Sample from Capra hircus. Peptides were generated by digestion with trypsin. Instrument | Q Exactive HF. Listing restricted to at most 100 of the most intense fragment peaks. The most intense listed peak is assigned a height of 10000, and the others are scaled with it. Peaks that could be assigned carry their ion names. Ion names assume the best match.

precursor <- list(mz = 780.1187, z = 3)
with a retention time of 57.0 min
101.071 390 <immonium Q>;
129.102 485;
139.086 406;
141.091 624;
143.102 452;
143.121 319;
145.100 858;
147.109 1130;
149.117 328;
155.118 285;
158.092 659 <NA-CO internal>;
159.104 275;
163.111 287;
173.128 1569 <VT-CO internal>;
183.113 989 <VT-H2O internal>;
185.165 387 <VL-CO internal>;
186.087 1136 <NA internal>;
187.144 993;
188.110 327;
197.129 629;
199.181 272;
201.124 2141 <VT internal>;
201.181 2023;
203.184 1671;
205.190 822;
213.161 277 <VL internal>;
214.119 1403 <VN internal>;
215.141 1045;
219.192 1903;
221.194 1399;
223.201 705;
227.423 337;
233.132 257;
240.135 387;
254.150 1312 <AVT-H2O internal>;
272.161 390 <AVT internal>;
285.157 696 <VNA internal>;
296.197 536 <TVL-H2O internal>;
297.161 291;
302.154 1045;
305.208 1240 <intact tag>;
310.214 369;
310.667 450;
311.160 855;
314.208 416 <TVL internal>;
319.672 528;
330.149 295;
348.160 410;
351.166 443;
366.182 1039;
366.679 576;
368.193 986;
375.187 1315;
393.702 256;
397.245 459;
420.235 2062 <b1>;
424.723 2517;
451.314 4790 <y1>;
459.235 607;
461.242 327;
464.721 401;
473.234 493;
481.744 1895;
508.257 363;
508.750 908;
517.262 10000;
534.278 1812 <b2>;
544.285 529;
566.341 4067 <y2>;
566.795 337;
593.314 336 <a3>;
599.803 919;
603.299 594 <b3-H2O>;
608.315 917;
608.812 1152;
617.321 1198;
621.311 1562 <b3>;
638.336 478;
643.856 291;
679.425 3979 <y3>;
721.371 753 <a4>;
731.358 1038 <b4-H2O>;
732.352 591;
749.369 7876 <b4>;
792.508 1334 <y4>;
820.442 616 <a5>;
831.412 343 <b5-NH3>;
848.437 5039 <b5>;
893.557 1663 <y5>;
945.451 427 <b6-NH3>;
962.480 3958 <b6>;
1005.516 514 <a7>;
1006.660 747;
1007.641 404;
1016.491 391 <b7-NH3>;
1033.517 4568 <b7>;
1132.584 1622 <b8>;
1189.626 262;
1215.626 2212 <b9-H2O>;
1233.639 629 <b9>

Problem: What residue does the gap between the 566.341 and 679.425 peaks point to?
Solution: That is a gap of 113.084, so it matches leucine or isoleucine (L/I) (residue mass 113.084).

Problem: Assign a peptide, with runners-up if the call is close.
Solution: (itraq8)-DNSQVNAVTVLTLLDK(itraq8)
Estimated probability: 99%
Could also be: -

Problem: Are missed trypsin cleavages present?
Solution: No, none.

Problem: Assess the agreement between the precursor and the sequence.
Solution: Calculated m/z 780.1194 implies an error of -1.0 ppm.

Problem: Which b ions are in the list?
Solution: b1, b2, b3, b4, b5, b6, b7, b8 and b9.

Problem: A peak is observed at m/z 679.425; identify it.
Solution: m/z 679.425 represents y3, namely the last 3 residues (LDK), charge 1+.